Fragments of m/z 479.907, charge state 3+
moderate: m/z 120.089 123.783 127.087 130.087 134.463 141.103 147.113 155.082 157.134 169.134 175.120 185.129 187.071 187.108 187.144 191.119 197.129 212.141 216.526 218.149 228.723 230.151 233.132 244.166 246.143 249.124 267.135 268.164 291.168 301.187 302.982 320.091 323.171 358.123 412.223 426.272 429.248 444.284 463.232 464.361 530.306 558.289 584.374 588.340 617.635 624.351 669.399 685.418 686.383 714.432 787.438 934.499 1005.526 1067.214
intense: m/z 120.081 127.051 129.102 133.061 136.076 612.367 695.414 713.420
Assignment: GDM[Oxidation]IAFTKEQGPK [99%]
Mods: oxidation on M3
Formula: C62H100N16O21S
Order not fixed by the main ion series: G1-M3, I4-A5
Annotation: [(120.08, "imm. F"), (129.10, "y1-H2O"), (130.09, "y1-NH3"), (147.11, "y1"), (244.17, "y2"), (301.19, "y3"), (320.09, "b3"), (412.22, "y4-NH3"), (429.25, "y4"), (558.29, "y5"), (686.38, "y6"), (787.44, "y7"), (934.50, "y8")]

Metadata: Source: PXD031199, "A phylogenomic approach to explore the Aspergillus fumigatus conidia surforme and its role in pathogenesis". The sample: material: conidial surface peptides (trypsin shaving); medium: potato dextrose agar. The peptides come from proteins digested with trypsin. Note that the instrument was Q Exactive HF.